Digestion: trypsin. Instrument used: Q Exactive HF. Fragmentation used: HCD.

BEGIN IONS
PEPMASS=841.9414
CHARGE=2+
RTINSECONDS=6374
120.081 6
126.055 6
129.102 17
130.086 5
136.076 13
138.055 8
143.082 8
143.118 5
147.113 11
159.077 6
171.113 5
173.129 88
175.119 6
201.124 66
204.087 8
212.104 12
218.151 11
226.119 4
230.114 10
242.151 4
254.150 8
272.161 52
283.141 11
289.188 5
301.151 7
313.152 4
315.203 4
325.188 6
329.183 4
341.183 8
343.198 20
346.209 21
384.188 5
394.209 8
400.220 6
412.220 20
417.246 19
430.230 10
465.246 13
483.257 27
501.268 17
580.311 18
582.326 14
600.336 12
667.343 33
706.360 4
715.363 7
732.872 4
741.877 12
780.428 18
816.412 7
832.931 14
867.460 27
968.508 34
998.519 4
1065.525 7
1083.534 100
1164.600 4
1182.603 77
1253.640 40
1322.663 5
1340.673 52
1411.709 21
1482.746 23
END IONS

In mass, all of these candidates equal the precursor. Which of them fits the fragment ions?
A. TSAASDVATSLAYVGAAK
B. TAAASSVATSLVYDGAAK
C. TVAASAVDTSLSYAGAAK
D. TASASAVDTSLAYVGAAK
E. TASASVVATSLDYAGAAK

C, sequence TVAASAVDTSLSYAGAAK. b and y ions that find a matching peak: 4 for A, 4 for B, 26 for C, 4 for D and 6 for E.

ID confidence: near certain
What each peak is: 147.113 y1, 218.151 y2, 289.188 y3, 346.209 y4, 417.246 y5, 580.311 y6, 667.343 y7, 780.428 y8, 867.460 y9, 968.508 y10, 1083.534 y11, 1182.603 y12, 1253.640 y13, 1340.673 y14, 1411.709 y15, 706.360 y15++, 1482.746 y16, 741.877 y16++, 201.124 b2, 272.161 b3, 343.198 b4, 430.230 b5, 501.268 b6, 600.336 b7, 715.363 b8, 816.412 b9, 129.102 y1-H2O, 130.086 y1-NH3, 329.183 y4-NH3, 400.220 y5-NH3, 1065.525 y11-H2O, 1164.600 y12-H2O, 1322.663 y14-H2O, 732.872 y16-H2O++, 254.150 b3-H2O, 325.188 b4-H2O, 412.220 b5-H2O, 483.257 b6-H2O, 582.326 b7-H2O, 998.519 b11-H2O, 173.129 a2, 315.203 a4, 832.931 prec-H2O++, 143.082 internal-AA, 143.118 internal-VA-CO, 159.077 internal-AS, 171.113 internal-VA, 212.104 internal-AAS-H2O, 230.114 internal-AAS, 242.151 internal-VAA, 301.151 internal-AASA, 136.076 immonium Y